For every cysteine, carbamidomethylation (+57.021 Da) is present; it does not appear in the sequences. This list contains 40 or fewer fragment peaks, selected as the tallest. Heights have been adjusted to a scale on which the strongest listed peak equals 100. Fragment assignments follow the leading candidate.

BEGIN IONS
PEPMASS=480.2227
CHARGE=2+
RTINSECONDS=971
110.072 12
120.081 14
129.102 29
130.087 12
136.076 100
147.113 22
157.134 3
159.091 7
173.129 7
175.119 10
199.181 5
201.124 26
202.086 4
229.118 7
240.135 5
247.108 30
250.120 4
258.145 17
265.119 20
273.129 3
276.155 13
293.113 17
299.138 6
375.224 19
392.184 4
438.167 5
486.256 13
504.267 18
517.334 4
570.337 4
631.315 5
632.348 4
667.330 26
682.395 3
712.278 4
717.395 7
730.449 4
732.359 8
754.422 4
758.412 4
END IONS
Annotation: 147.113 y1, 276.155 y2, 375.224 y3, 504.267 y4, 667.330 y5, 293.113 b2, 129.102 y1-H2O, 130.087 y1-NH3, 258.145 y2-H2O, 486.256 y4-H2O, 438.167 b3-H2O, 265.119 a2, 201.124 internal EV-CO, 229.118 internal EV, 392.184 internal YEV, 136.076 Imm-Y
Putative peptide: EYYEVEK - 99%
Modified residues: none; Calculated monoisotopic mass: 958.4284 Da; Matched intensity: 68%; Backbone bonds with an ion: 5 of 6; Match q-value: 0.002; Source protein: Acetyl-CoA carboxylase (ACC1, Q00955); Residues: 932-938; Protein's organism: Saccharomyces cerevisiae; Measured neutral mass: 958.431 Da; Termini: one end was not made by the enzyme; Order taken from the database: E1-Y2

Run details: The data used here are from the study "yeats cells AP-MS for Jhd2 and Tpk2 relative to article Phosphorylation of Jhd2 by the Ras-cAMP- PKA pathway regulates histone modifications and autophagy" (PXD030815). This sample is of Saccharomyces cerevisiae origin. Recorded for this sample: material: affinity-purified protein complexes from cell lysate; medium: YPD rich medium; time: grown to OD600 1.0; extract: anti-FLAG or IgG bead affinity purification, on-bead trypsin digest. Digested with trypsin. For these measurements the instrument was Q Exactive HF and fragmentation was done by HCD.